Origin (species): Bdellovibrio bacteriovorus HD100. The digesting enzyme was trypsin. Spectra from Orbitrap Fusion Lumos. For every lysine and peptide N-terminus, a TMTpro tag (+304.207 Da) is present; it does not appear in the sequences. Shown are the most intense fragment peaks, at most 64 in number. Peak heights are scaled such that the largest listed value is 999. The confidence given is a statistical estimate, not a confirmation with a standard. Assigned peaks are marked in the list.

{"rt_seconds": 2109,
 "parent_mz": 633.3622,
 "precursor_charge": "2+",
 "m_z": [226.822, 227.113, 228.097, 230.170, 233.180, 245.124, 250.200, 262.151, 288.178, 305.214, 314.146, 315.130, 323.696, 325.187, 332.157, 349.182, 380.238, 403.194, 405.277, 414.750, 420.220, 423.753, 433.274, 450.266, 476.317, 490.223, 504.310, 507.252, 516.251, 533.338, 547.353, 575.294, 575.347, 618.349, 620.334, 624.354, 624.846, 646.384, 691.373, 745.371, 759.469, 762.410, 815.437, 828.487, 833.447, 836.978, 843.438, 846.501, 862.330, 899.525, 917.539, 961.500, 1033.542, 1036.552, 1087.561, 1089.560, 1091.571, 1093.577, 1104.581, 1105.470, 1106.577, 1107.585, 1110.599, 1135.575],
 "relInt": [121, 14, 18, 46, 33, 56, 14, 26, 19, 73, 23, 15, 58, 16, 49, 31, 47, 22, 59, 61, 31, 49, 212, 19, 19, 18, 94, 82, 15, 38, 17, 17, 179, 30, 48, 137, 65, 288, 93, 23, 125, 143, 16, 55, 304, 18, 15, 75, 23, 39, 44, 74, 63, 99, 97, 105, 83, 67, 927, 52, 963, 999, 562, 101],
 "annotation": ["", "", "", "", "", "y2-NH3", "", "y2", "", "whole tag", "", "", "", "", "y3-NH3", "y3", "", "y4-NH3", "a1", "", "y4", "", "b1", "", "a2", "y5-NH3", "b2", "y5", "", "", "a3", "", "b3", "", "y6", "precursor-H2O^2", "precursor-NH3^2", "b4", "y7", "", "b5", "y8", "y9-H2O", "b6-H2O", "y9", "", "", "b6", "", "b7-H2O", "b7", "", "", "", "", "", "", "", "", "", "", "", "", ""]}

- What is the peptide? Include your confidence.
  QAAALSASSR
ID confidence: almost certain

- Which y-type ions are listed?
  y2, y3, y4, y5, y6, y7, y8 and y9.

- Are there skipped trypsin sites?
  Zero.